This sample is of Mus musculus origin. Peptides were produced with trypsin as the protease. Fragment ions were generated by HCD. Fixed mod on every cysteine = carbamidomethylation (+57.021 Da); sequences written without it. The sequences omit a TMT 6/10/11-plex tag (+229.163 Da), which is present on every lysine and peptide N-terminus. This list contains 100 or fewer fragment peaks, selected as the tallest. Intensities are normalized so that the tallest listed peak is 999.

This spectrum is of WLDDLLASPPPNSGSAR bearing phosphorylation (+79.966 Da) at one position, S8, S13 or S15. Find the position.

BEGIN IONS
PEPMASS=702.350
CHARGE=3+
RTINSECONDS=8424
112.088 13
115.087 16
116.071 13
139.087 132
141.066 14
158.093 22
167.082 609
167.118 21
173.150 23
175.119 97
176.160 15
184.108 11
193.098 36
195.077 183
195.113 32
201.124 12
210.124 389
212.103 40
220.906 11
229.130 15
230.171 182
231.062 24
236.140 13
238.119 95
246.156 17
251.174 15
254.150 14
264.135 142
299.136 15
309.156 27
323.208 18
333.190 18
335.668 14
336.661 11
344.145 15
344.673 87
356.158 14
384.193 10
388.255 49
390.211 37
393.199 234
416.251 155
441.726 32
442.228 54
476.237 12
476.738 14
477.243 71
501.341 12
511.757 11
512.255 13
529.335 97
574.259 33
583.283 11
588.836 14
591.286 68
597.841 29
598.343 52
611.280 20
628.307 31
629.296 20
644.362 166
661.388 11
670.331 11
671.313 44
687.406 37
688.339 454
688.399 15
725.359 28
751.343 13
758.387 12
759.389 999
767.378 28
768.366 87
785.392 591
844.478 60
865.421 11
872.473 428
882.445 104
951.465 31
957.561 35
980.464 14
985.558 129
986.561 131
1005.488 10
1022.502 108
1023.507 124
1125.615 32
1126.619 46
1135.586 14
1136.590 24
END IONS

The assignment to S8 agrees with y8^2 at 393.199, y7 at 688.339 and y8 at 785.392, while the assignment to S13 does not. With the modification on S8 there is a fit to y8^2 at 393.199, y7 at 688.339 and y8 at 785.392; with it on S15 there is not. WLDDLLAS[Phospho]PPPNSGSAR, with S8 as the site.

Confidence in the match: 0.99
Annotation: 112.088 -> immonium R-17, 158.093 -> y1-17, 167.118 -> internal PP-28, 175.119 -> y1, 184.108 -> internal PN-28, 195.113 -> internal PP, 212.103 -> internal PN, 229.130 -> y2-17, 230.171 -> tag ion, 231.062 -> internal DD, 246.156 -> y2, 299.136 -> internal PNS, 309.156 -> internal PPN, 333.190 -> y3, 335.668 -> y7-18^2, 344.145 -> internal LDD, 344.673 -> y7^2, 356.158 -> internal PNSG, 384.193 -> y8-18^2, 388.255 -> a1, 390.211 -> y4, 393.199 -> y8^2, 416.251 -> b1, 441.726 -> y9^2, 476.237 -> y10-98^2, 477.243 -> y5, 501.341 -> a2, 511.757 -> y11-98^2, 512.255 -> y11-98^2 isotope, 529.335 -> b2, 574.259 -> y6-17, 591.286 -> y6, 644.362 -> b3, 670.331 -> y7-18, 671.313 -> y7-17, 688.339 -> y7, 759.389 -> b4, 767.378 -> y8-18, 768.366 -> y8-17, 785.392 -> y8, 844.478 -> a5, 865.421 -> y9-17, 872.473 -> b5, 882.445 -> y9, 951.465 -> y10-98, 957.561 -> a6, 985.558 -> b6, 986.561 -> b6 isotope, 1022.502 -> y11-98, 1023.507 -> y11-98 isotope, 1125.615 -> b8-98, 1135.586 -> y12-98